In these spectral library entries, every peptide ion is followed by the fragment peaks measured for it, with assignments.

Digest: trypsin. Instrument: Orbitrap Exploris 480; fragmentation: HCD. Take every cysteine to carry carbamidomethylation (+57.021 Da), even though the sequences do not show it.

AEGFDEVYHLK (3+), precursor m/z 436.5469
102.055	627	imm. E
104.053	98	?
110.071	233	imm. H
120.081	900	imm. F
129.102	709	y1-H2O
130.065	149	?
130.086	165	y1-NH3
132.081	154	?
136.076	593	imm. Y
143.117	100	?
147.113	350	y1
155.081	260	?
159.091	387	?
170.060	349	?
171.113	113	?
173.056	143	?
173.092	999	a2
175.119	362	?
177.102	816	?
187.108	94	?
201.087	437	b2
201.123	155	?
205.097	248	?
230.127	111	?
240.133	102	?
245.076	137	?
248.160	141	?
249.158	235	?
260.196	151	y2
272.125	109	?
288.202	156	?
320.125	140	int(GFD)
359.239	200	?
362.687	149	?
371.239	360	?
383.154	124	?
395.228	151	?
397.256	203	y3
402.246	93	?
472.321	112	?
474.232	97	?
484.326	113	?
485.327	138	?
517.269	139	?
526.269	265	?
538.221	129	?
560.318	356	y4
585.324	163	?
587.352	275	?
595.251	139	?
599.351	361	?
600.353	547	?
616.343	336	?
627.318	117	?
628.343	118	?
655.358	155	?
659.388	325	y5
673.397	133	?
687.379	322	?
706.360	98	?
724.370	163	?
757.352	130	?
788.437	224	y6
903.455	500	y7
ID confidence: 0.99